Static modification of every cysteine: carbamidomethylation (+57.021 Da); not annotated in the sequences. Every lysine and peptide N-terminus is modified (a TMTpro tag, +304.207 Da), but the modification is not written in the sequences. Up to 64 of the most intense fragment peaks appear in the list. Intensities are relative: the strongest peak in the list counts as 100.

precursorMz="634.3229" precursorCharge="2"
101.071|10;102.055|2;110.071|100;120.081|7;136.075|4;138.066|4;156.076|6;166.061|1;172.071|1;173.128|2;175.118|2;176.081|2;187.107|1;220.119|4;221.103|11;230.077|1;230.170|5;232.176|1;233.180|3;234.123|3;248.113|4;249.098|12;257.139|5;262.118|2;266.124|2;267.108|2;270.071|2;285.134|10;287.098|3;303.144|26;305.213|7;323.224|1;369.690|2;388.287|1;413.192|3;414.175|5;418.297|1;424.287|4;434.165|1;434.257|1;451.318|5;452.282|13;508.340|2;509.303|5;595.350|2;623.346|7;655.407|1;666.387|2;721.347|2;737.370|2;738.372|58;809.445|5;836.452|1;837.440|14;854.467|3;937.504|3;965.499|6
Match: FGNDVQHF
Conf.: 99%
Other possibilities: nothing close
PTMs: only the fixed ones
Chemical formula: C52[13C]7H83N13[15N]2O16
Calculated mass: 1266.6318 Da
Precursor error: -0.4 ppm
Intensity explained: 74%
Source protein: Growth factor receptor-bound protein 2 (GRB2, P62993)
Termini: one end was not made by the enzyme
Fragment annotation: immonium H = 110.071, b4+ = 738.372, y2+ = 303.144, b5+ = 837.440, b1+ = 452.282, y2-H2O+ = 285.134, immonium Q = 101.071, b3+ = 623.346, immonium F = 120.081, whole tag = 305.213, b6+ = 965.499, y3-NH3+ = 414.175, b2+ = 509.303, a5+ = 809.445, a1+ = 424.287, y3-H2O+ = 413.192, a6+ = 937.504, int. GND = 287.098, int. QH = 266.124, b4-NH3+ = 721.347, a3+ = 595.350, int. GN = 172.071, int. ND = 230.077

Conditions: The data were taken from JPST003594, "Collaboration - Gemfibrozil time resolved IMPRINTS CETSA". The sample derives from Homo sapiens. Sample details: strain: PC3; fraction: 7. Digestion protease: trypsin. Mass spectrometer: Q Exactive. Fragmentation method: HCD.